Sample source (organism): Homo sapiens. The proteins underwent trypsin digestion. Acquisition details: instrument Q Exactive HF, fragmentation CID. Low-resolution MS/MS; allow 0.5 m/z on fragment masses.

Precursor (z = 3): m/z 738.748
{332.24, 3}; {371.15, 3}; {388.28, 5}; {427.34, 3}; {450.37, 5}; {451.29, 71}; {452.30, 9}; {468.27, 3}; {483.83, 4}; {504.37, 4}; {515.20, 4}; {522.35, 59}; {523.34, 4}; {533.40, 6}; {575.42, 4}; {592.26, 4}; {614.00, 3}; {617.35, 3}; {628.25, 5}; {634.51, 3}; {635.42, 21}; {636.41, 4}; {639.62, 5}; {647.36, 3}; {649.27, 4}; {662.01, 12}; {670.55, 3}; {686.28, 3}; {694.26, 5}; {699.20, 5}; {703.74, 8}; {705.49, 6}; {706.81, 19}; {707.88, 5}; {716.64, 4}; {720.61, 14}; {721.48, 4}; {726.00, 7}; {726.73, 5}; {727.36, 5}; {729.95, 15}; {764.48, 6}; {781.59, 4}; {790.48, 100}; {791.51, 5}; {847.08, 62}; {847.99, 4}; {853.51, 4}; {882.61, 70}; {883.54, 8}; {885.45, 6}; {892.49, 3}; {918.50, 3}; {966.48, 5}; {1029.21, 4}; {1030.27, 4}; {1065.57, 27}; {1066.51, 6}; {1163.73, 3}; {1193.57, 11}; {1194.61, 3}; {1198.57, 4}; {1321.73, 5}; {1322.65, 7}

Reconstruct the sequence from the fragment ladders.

For precursor m/z 738.748 and charge 3+: neutral mass 2213.222 Da.

We read the y series from the C-terminus, starting from water plus a proton (19.018):
y1 451.29: +432.27 = K(+304.21)
y2 522.35: +71.06 = A
y3 635.42: +113.07 = L/I
y4 764.48: +129.06 = E
y5 892.49: +128.01 = Q
The gap from the last y ion to the whole peptide (MH+) is 1321.74, which corresponds to unidentified residues

We read the b series from the N-terminus, starting from a proton (1.007):
b1 468.27: +467.26 = Y with the terminal +304.21
b(n) 853.51: +385.24 = unidentified residues
b(n) 966.48: +112.97 = L/I
b(n) 1065.57: +99.09 = V
b(n) 1193.57: +128.00 = Q
b(n) 1322.65: +129.08 = E

The steps fix (+304.21)-Y[385.24 Da]LVQEQELAK(+304.21), where a mass stands for residues that they leave open. Each L may be isoleucine.

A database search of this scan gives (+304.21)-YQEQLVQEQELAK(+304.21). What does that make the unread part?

385.24: QEQ, 385.160 by calculation
Whole peptide: calculated 2213.219 Da, measured 2213.222.

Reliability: confident
Assignments: {"451.29": "y1", "452.30": "y1 13C", "468.27": "b1", "522.35": "y2", "523.34": "y2 13C", "533.40": "b6(2+)", "575.42": "y7(2+)", "635.42": "y3", "636.41": "y3 13C", "662.01": "b8(2+)", "726.00": "b9(2+)", "764.48": "y4", "790.48": "b10(2+)", "847.08": "b11(2+)", "853.51": "b4", "882.61": "b12(2+)", "892.49": "y5", "966.48": "b5", "1065.57": "b6", "1066.51": "b6 13C", "1193.57": "b7", "1194.61": "b7 13C", "1322.65": "b8"}